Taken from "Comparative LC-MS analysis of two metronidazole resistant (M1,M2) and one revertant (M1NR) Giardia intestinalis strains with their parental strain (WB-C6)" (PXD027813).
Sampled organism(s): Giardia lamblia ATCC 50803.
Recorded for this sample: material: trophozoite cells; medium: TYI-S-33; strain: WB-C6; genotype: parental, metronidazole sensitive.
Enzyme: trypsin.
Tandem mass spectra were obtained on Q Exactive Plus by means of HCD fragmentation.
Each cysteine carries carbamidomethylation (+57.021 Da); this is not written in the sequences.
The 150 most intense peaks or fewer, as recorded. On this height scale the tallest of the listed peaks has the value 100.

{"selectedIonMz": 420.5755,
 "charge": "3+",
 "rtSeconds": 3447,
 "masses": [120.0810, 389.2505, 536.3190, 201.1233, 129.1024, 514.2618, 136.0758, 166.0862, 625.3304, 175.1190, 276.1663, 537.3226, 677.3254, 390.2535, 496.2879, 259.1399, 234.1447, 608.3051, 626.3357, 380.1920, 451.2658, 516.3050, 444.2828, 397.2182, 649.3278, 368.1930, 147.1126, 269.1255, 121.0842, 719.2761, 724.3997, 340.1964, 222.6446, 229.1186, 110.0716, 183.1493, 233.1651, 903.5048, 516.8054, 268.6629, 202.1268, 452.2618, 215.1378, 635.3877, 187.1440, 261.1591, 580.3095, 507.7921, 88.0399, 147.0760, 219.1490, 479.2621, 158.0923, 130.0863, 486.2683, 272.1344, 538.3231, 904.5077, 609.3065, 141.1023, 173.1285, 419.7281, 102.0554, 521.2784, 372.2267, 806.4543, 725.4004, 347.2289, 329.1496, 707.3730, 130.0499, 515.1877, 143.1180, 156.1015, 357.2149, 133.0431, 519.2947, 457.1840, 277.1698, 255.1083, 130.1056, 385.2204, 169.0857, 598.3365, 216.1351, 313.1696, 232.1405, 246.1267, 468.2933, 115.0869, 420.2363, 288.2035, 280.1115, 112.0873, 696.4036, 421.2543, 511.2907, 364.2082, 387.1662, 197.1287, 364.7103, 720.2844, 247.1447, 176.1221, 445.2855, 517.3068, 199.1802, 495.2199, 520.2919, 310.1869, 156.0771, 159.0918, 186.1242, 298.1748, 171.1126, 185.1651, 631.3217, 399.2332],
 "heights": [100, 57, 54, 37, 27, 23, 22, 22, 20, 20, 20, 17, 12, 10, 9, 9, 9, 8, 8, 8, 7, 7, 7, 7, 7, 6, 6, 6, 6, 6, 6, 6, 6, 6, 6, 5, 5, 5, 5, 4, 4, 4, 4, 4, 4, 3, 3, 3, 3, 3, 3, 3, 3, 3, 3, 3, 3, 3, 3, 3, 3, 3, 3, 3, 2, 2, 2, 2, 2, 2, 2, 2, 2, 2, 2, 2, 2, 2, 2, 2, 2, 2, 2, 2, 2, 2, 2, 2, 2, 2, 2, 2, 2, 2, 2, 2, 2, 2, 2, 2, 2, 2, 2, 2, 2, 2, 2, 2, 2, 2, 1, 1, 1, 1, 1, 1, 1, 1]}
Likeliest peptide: DIKPGNVFLTR
Estimated confidence: 0.99
Next best: nothing close
Elemental formula: C57H94N16O16; Monoisotopic mass: 1258.7034 Da; Precursor mass error: +1.0 ppm; Bonds covered: 9 of 10; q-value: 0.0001; From protein: non-specific serine/threonine protein kinase (GL50803_005375, A8BJT1); Organism: Giardia intestinalis
Annotation:
88.0399,a1
112.0873,R-NH3 immonium
120.0810,F immonium
121.0842,F immonium isotope
158.0923,y1-NH3
175.1190,y1
176.1221,y1 isotope
186.1242,y3-H2O++
187.1440,internal-LT-CO
197.1287,internal-LT-H2O
201.1233,a2
202.1268,a2 isotope
215.1378,internal-LT
229.1186,b2
233.1651,internal-FL-CO
247.1447,b5-H2O++
259.1399,y2-NH3
261.1591,internal-FL
268.6629,y4++
269.1255,internal-PGN
276.1663,y2
277.1698,y2 isotope
313.1696,b6++
357.2149,b3
368.1930,internal-PGNV
372.2267,y3-NH3
389.2505,y3
390.2535,y3 isotope
397.2182,internal-KPGN
507.7921,y9-NH3++
511.2907,b5
516.3050,y9++
516.8054,y9++ isotope
517.3068,y9++ 2nd isotope
519.2947,y4-NH3
536.3190,y4
537.3226,y4 isotope
538.3231,y4 2nd isotope
608.3051,b6-NH3
609.3065,b6-NH3 isotope
625.3304,b6
626.3357,b6 isotope
635.3877,y5
696.4036,a7
707.3730,b7-NH3
724.3997,b7
725.4004,b7 isotope
806.4543,y7
903.5048,y8
904.5077,y8 isotope